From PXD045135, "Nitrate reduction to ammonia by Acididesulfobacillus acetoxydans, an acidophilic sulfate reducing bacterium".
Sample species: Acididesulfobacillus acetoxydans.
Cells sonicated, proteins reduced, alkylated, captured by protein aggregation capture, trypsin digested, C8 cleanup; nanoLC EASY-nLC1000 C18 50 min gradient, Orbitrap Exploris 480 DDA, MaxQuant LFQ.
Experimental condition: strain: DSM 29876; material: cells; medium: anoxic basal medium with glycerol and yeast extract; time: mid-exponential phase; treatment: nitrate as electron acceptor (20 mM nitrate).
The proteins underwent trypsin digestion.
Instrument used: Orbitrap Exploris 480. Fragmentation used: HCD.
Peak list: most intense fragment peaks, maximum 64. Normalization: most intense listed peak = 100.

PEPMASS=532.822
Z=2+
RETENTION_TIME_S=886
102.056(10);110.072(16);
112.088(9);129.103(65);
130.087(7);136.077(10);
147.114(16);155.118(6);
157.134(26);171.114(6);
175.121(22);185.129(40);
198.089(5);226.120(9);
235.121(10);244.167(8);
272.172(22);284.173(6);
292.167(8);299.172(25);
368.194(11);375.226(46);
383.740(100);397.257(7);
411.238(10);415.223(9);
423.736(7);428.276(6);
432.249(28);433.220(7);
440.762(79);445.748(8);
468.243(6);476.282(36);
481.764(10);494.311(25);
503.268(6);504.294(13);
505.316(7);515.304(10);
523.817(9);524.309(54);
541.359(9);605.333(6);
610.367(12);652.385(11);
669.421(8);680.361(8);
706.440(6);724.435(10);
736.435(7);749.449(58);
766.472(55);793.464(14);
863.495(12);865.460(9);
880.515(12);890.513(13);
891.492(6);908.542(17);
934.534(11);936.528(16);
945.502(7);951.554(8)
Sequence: LANPQIRPR
Est. probability: 99%
Modifications: none
Molecular formula: C46H81N17O12
Backbone bonds with an ion: 8 of 8
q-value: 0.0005
From protein: asparagine synthase (glutamine-hydrolyzing) (DEACI_2460, A0A8S0WZ31)
Location: 168-176
Protein's organism: Acididesulfobacillus acetoxydans
Observed mass: 1063.629 Da
Peptide ends: one end was not made by the enzyme
Marked peaks: 175.121: y1, 272.172: y2, 428.276: y3, 541.359: y4, 669.421: y5, 766.472: y6, 383.740: y6++, 880.515: y7, 440.762: y7++, 951.554: y8, 476.282: y8++, 185.129: b2, 299.172: b3, 793.464: b7, 652.385: y5-NH3, 749.449: y6-NH3, 375.226: y6-NH3++, 863.495: y7-NH3, 432.249: y7-NH3++, 934.534: y8-NH3, 157.134: a2, 523.817: p-H2O++, 524.309: p-NH3++, 226.120: int(PQ), 112.088: imm R-NH3